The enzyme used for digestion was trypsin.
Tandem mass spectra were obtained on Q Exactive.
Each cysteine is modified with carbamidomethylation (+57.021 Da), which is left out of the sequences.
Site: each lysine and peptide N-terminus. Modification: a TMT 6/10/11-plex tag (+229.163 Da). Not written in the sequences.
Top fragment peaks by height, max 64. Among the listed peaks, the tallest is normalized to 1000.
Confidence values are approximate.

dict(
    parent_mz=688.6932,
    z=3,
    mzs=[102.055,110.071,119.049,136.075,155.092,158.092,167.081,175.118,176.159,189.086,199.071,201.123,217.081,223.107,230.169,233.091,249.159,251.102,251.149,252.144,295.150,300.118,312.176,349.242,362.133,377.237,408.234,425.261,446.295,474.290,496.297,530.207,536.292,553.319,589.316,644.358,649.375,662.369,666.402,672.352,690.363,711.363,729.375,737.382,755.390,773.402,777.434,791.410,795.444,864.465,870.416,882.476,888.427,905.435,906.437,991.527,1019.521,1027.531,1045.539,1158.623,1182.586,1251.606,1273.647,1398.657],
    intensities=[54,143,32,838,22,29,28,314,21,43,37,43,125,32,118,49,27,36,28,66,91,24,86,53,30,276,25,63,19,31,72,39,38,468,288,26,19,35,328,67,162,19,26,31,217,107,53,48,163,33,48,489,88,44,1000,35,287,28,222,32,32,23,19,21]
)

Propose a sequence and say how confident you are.
FPDTTDLYSELGALHR
Confidence: 99%
Runners-up: none in contention

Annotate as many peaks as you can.
102.055 [immonium E]; 110.071 [immonium H]; 136.075 [immonium Y]; 158.092 [y1-NH3]; 175.118 [y1]; 189.086 [int(DT-CO)]; 199.071 [int(DT-H2O)]; 217.081 [int(DT)]; 223.107 [int(YS-CO)]; 230.169 [tag ion]; 233.091 [int(YS-H2O)]; 251.102 [int(YS)]; 251.149 [int(LH)]; 295.150 [y2-NH3]; 312.176 [y2]; 349.242 [a1]; 377.237 [b1]; 408.234 [y3-NH3]; 425.261 [y3]; 446.295 [a2]; 474.290 [b2]; 496.297 [y4]; 530.207 [int(PDTTD)]; 536.292 [y5-NH3]; 553.319 [y5]; 589.316 [b3]; 649.375 [y6-NH3]; 662.369 [a4]; 666.402 [y6]; 672.352 [b4-H2O]; 690.363 [b4]; 729.375 [y13-H2O++]; 773.402 [b5-H2O]; 777.434 [y7-H2O]; 791.410 [b5]; 795.444 [y7]; 864.465 [y8-H2O]; 882.476 [y8]; 888.427 [b6-H2O]; 906.437 [b6]; 991.527 [a7]; 1019.521 [b7]; 1027.531 [y9-H2O]; 1045.539 [y9]; 1158.623 [y10]; 1182.586 [b8]; 1251.606 [b9-H2O]; 1273.647 [y11]; 1398.657 [b10]